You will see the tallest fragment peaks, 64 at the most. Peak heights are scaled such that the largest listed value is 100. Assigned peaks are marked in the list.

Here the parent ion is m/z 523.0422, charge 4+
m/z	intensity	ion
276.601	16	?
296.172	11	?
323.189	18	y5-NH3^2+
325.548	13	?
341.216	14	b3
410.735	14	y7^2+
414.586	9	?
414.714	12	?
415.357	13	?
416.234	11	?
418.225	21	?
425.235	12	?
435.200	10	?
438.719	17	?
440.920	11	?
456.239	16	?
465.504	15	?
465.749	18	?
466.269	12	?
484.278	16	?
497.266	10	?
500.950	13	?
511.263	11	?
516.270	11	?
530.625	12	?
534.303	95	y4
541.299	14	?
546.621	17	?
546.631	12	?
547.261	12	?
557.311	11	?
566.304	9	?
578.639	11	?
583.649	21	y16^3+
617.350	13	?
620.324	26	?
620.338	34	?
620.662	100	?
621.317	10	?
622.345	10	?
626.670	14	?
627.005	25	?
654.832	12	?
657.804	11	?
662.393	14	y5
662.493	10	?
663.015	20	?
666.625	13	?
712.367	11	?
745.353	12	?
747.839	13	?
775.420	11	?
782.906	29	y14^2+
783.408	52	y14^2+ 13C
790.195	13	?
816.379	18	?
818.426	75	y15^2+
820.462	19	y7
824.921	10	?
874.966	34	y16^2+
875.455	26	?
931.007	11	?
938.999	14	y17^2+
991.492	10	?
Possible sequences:
1) LVQLAGTRESVDSAKPRVY [fairly high, 90%]
Chemical formula: C91H153N27O29
Error: +3.3 ppm
Share of listed intensity explained: 33%
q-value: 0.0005
Neutral mass: 2088.140 Da
Order not fixed by the main ion series: L1-V2, G6-D12, S13-A14, P16-Y19

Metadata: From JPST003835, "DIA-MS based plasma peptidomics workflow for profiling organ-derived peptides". Sample: Mus musculus. The sample: material: plasma; extract: endogenous peptide extract. There was no protease digestion in this experiment. MS instrument: timsTOF HT.